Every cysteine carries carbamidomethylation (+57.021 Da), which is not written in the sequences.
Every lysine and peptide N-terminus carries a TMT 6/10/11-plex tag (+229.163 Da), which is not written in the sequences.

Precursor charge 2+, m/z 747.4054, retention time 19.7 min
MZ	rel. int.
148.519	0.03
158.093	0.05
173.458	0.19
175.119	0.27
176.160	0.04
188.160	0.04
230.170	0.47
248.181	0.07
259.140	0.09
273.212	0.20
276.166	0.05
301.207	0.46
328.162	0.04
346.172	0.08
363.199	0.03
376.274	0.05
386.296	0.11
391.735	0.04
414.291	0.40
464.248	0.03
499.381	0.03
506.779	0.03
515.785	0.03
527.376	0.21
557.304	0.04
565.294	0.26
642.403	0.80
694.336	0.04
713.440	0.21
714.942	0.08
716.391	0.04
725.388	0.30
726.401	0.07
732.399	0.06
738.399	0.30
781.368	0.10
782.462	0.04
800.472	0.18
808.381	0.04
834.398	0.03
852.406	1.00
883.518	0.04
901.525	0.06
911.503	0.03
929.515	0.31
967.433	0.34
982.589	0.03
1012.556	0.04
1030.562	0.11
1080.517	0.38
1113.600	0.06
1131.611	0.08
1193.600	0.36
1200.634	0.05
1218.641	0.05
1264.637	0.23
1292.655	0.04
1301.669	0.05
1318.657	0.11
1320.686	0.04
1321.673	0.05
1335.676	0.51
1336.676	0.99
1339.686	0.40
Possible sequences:
1. ALLDASETTSTR [0.99]
Modifications: only the fixed ones
Elemental formula: C59[13C]4H109N16[15N]O24
Calculated monoisotopic mass: 1492.7936 Da
Precursor error: +1.8 ppm
Share of listed intensity explained: 67%
Bonds covered: 11 of 11
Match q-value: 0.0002
Protein: E3 ubiquitin/ISG15 ligase TRIM25 (TRIM25, Q14258)
Location: 250-261
Taxon: Homo sapiens
Residues whose order the peaks leave open: none
Ions assigned: y1-NH3 = 158.09 | y1 = 175.12 | tag ion = 230.17 | y2-NH3 = 259.14 | a1 = 273.21 | y2 = 276.17 | b1 = 301.21 | y3-NH3 = 346.17 | y3 = 363.20 | a2 = 386.30 | b2 = 414.29 | y4 = 464.25 | a3 = 499.38 | b3 = 527.38 | y5 = 565.29 | b4 = 642.40 | y6 = 694.34 | b5 = 713.44 | p-H2O^2 = 738.40 | y7 = 781.37 | b6-H2O = 782.46 | b6 = 800.47 | y8-H2O = 834.40 | y8 = 852.41 | a7 = 901.53 | b7-H2O = 911.50 | b7 = 929.52 | y9 = 967.43 | b8-H2O = 1012.56 | b8 = 1030.56 | y10 = 1080.52 | b9-H2O = 1113.60 | b9 = 1131.61 | y11 = 1193.60 | b10-H2O = 1200.63 | b10 = 1218.64 | b11-H2O = 1301.67

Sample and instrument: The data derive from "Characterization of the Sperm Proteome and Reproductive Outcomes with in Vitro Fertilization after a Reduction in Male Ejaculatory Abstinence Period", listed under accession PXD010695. The sample was obtained from Homo sapiens. Digestion was done with trypsin. Recorded with HCD fragmentation (instrument: Orbitrap Fusion).